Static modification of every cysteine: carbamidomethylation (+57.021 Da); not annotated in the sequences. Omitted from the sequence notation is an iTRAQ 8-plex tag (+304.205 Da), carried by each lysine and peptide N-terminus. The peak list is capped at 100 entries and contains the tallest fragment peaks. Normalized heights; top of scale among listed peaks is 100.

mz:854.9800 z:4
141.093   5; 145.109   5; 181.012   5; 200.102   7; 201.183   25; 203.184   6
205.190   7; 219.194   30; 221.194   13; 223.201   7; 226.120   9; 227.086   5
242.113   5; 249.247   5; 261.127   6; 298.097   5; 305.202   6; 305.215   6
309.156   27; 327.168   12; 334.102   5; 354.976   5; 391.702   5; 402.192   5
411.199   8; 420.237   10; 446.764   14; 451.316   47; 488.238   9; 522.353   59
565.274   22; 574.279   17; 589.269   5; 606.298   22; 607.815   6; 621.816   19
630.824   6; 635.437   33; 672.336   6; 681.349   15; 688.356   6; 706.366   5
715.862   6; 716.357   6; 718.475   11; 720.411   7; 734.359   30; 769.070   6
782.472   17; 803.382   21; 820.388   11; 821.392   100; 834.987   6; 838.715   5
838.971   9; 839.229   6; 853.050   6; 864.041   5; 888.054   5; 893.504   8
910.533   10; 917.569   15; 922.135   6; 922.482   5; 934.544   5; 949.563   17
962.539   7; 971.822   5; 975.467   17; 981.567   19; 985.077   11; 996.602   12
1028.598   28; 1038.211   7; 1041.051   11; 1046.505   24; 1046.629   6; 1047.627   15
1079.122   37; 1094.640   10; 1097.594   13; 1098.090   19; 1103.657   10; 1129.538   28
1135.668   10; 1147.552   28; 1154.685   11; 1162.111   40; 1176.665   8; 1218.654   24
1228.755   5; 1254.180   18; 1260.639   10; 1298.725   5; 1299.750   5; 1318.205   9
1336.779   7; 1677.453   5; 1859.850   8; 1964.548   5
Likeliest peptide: DGEQSPGATLTSAEKLEIAQM[+15.9949]LAK - 0.99
PTMs: oxidation on M21 | Matched intensity: 65% | Order not fixed by the main ion series: G2-E3, P6-G7, E14-K15
Fragment assignments: 200.10 is int AQ, 226.12 is int PGA, 242.11 is int SPG, 261.13 is int M[+15.9949]L, 305.22 is whole tag, 327.17 is int PGAT, 420.24 is b1, 451.32 is y1, 522.35 is y2, 606.30 is b3, 635.44 is y3, 706.37 is a4, 716.36 is b4-H2O, 718.48 is y4-CH4SO, 720.41 is int SAEK, 734.36 is b4, 782.47 is y4, 803.38 is b5-H2O, 821.39 is b5, 838.97 is parent-CH4SO++++, 839.23 is parent-CH4SO++++ M+1, 893.50 is y5-NH3, 910.53 is y5, 917.57 is y6-CH4SO, 949.56 is y11++, 975.47 is b7, 981.57 is y6, 985.08 is y12++, 996.60 is y13-CH4SO++, 1028.60 is y13++, 1041.05 is b15++, 1046.51 is b8, 1079.12 is y14++, 1094.64 is y7, 1097.59 is b16++, 1098.09 is b16++ M+1, 1103.66 is y15-CH4SO++, 1129.54 is b9-H2O, 1135.67 is y15++, 1147.55 is b9, 1162.11 is b17++, 1218.65 is b18++, 1254.18 is b19++, 1260.64 is b10, 1318.21 is b20++, 1336.78 is y9

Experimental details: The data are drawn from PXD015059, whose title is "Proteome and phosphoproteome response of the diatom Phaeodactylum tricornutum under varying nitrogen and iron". The sample under study is from Phaeodactylum tricornutum. Experimental condition: material: cells; fraction: fraction 1. Mass spectrometer: LTQ Orbitrap Velos.